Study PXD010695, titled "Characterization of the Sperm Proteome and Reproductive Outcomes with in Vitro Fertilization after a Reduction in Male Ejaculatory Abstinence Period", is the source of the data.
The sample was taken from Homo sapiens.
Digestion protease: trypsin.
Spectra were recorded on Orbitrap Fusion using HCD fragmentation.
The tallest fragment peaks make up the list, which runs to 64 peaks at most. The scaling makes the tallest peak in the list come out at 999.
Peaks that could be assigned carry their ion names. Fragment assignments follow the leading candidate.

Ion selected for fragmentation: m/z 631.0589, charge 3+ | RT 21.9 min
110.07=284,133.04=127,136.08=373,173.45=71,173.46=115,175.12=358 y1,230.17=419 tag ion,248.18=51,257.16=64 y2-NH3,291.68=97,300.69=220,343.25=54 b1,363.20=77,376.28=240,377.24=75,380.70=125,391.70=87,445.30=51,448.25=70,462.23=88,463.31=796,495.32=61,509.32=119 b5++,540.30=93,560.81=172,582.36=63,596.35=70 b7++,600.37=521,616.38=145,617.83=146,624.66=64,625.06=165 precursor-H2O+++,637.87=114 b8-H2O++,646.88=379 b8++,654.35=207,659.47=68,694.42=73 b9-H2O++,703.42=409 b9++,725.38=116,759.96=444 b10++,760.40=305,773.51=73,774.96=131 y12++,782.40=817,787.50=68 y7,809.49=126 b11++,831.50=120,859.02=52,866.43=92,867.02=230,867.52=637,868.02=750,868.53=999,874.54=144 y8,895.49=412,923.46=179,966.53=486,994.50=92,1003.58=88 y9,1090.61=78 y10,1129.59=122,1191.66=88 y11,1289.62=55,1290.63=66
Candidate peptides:
- (+229.16)-LK(+229.16)TSESSTILVVR [99%]
Chemical formula: C78[13C]8H153N19[15N]2O25
Cleavages seen: 12 of 12
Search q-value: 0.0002
Looks chimeric with: (+229.16)-FYNAGLAYC(+57.02)HSK(+229.16), charge 3, m/z 630.33; its peaks: y1 (376.28), y2 (463.31), b2 (540.30), y3 (600.37), b3 (654.35), b4 (725.38), y4 (760.40), b5 (782.40), b6 (895.49), y5 (923.46), b7 (966.53), y6 (994.50), b8 (1129.59), b9 (1289.62)